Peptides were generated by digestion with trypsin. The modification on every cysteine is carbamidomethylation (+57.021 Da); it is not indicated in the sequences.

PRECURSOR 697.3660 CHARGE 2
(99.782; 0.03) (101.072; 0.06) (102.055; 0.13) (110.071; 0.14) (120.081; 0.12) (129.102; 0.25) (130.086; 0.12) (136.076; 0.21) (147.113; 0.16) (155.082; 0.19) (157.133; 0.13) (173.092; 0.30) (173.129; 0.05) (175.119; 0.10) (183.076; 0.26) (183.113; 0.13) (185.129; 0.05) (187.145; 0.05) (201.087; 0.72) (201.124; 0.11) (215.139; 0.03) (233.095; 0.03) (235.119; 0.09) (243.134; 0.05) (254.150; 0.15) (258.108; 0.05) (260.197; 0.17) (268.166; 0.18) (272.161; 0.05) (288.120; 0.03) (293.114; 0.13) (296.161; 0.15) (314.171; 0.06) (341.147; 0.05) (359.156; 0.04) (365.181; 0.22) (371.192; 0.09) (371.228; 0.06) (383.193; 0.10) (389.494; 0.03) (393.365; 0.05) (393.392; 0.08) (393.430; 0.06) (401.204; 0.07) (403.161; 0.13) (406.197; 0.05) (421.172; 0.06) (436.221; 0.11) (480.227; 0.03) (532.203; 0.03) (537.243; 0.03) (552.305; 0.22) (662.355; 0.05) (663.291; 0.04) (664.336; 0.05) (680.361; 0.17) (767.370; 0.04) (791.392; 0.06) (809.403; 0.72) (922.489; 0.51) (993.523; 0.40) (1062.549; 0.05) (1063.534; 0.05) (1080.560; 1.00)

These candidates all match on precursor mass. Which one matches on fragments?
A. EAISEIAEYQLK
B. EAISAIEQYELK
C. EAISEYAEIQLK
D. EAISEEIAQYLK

B, namely EAISAIEQYELK. Count the b and y ions that match: 8 for A, 11 for B, 7 for C and 7 for D.

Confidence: 0.99
Peak labels:
* 101.072 = immonium Q
* 102.055 = a1
* 129.102 = y1-H2O
* 130.086 = y1-NH3
* 136.076 = immonium Y
* 147.113 = y1
* 157.133 = internal AI-CO
* 173.092 = a2
* 173.129 = internal IS-CO
* 183.076 = b2-H2O
* 183.113 = internal IS-H2O
* 185.129 = internal AI
* 201.087 = b2
* 201.124 = internal IS
* 215.139 = internal IE-CO
* 243.134 = internal IE
* 254.150 = internal AIS-H2O
* 258.108 = internal EQ
* 260.197 = y2
* 272.161 = internal AIS
* 293.114 = internal YE
* 296.161 = b3-H2O
* 314.171 = b3
* 371.192 = internal IEQ
* 371.228 = y3-H2O
* 383.193 = b4-H2O
* 401.204 = b4
* 403.161 = internal EQY-H2O
* 406.197 = internal YEL
* 421.172 = internal EQY
* 552.305 = y4
* 662.355 = y5-H2O
* 680.361 = y5
* 791.392 = y6-H2O
* 809.403 = y6
* 922.489 = y7
* 993.523 = y8
* 1062.549 = y9-H2O
* 1063.534 = y9-NH3
* 1080.560 = y9